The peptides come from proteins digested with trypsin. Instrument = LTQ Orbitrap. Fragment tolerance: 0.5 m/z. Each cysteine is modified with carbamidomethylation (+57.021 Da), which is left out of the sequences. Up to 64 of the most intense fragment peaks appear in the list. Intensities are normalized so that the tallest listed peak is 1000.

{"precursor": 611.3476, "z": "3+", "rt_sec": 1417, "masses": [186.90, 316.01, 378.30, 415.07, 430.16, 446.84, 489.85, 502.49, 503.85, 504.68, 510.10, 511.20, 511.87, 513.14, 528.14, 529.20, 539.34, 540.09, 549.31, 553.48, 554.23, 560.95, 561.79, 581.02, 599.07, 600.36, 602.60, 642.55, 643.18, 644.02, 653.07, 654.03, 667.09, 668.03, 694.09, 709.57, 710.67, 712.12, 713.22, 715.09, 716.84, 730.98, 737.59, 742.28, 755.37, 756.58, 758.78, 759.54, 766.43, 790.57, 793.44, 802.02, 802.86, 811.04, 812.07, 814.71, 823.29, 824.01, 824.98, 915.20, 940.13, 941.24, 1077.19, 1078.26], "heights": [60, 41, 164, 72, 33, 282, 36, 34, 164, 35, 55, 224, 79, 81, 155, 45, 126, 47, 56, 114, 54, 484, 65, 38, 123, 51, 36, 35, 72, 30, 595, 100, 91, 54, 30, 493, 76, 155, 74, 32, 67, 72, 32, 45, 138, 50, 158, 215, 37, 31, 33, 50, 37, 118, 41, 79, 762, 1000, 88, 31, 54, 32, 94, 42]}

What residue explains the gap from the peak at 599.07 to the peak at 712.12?
Difference 113.05, in line with leucine or isoleucine (L/I) (residue mass 113.08).

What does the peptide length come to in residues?
It contains 17 residues.

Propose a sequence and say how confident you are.
SVEVLAIVEHPALDAIR
Estimated confidence: 0.99

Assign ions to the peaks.
b2 at 186.90, b3 at 316.01, y7++ at 378.30, b4 at 415.07, y8++ at 446.84, b5-H2O at 510.10, y9++ at 511.20, b5 at 528.14, b5 iso1 at 529.20, b10++ at 539.34, y10++ at 560.95, b6-H2O at 581.02, b6 at 599.07, y12++ at 653.07, b7-H2O at 694.09, y13++ at 709.57, b7 at 712.12, b7 iso1 at 713.22, y7 at 755.37, y14++ at 758.78, b8 at 811.04, b8 iso1 at 812.07, y15++ at 823.29, b10 at 1077.19, b10 iso1 at 1078.26

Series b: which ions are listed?
b2, b3, b4, b5, b6, b7, b8 and b10.

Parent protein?
ABC transporter substrate-binding protein (GJQ57_21390, A0A7X2HRJ6, Ralstonia pickettii), residues 33 to 49; number of other genes with the same peptide: 3.

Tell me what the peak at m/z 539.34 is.
The m/z 539.34 peak is b10++, meaning the first 10 residues (SVEVLAIVEH), charge 2+.